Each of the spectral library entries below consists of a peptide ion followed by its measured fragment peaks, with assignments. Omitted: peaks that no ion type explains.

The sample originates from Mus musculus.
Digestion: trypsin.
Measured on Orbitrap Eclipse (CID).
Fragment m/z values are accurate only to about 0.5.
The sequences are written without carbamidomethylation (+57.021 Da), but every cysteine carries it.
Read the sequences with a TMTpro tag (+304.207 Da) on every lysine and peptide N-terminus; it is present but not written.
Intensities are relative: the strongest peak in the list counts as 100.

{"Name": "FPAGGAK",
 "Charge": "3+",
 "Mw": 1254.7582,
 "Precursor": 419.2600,
 "msms": {"394.56": [29, "b6-H2O^2 or y6-NH3^2"],"403.56": [35, "b6^2"],"413.37": [44, "precursor-H2O^3"],"451.42": [100, "y1"],"549.58": [4, "b2"]}}
Assignment confidence: 85%

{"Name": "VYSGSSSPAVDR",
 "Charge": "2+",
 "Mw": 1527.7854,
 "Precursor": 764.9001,
 "msms": {"376.44": [13, "a1"],"404.38": [35, "b1"],"540.42": [3, "y5-NH3"],"557.47": [10, "y5"],"567.52": [16, "b2"],"644.41": [4, "y6"],"654.61": [7, "b3"],"711.59": [8, "b4"],"731.59": [6, "y7"],"755.92": [34, "precursor-H2O^2"],"780.57": [2, "b5-H2O"],"798.51": [5, "b5"],"818.65": [3, "y8"],"867.60": [5, "b6-H2O"],"875.54": [16, "y9"],"885.62": [8, "b6"],"944.56": [4, "y10-H2O"],"954.70": [9, "b7-H2O"],"962.56": [31, "y10"],"972.74": [23, "b7"],"1107.71": [3, "y11-H2O"],"1125.61": [100, "y11"],"1140.68": [8, "b9"],"1239.76": [6, "b10"],"1336.75": [2, "b11-H2O"],"1354.80": [49, "b11"],"1355.91": [5, "b11 13C"]}}
Assignment confidence: 99%

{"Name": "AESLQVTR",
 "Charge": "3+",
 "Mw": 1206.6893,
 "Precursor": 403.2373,
 "msms": {"243.27": [14, "y4-H2O^2"],"252.19": [18, "y4^2"],"276.31": [19, "y2"],"308.80": [13, "y5^2"],"344.32": [76, "b4-H2O^2"],"352.35": [5, "y6^2"],"353.35": [45, "b4^2"],"375.38": [64, "y3"],"486.44": [7, "y4-NH3"],"503.49": [100, "y4"],"505.35": [21, "b2"],"517.39": [4, "b7^2"],"574.43": [26, "b3-H2O"],"592.64": [58, "b3"],"616.53": [2, "y5"],"705.52": [17, "b4"],"706.52": [1, "b4 13C"],"833.79": [4, "b5"]}}
Assignment confidence: 99%